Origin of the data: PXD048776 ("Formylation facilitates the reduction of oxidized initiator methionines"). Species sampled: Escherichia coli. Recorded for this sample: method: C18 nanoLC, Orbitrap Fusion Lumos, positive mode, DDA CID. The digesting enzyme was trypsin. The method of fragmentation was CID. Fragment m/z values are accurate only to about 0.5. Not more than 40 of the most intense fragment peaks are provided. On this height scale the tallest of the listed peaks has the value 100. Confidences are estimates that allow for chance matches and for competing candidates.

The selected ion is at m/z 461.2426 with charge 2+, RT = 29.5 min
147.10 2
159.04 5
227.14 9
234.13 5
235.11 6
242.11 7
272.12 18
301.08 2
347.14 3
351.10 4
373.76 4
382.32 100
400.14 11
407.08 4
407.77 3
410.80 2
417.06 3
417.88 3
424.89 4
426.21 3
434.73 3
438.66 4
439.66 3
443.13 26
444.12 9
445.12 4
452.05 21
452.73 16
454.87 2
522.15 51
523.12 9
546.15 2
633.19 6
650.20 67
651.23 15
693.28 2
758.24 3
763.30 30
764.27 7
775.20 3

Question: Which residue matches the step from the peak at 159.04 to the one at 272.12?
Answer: For a gap of 113.08, the match is leucine or isoleucine (L/I), with residue mass 113.08.

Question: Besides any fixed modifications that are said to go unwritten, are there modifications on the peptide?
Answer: No, there is none to report.

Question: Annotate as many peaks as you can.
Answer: {"147.10": "y1", "351.10": "y3", "522.15": "y5", "650.20": "y6", "763.30": "y7", "382.32": "y7²⁺", "159.04": "b2", "272.12": "b3", "400.14": "b4", "775.20": "b8", "633.19": "y6-NH3", "758.24": "b8-NH3", "452.05": "parent-H2O²⁺", "523.12": "y5 iso1", "651.23": "y6 iso1", "764.27": "y7 iso1"}

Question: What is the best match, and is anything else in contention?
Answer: SAIQGNGFK
Posterior probability: 99%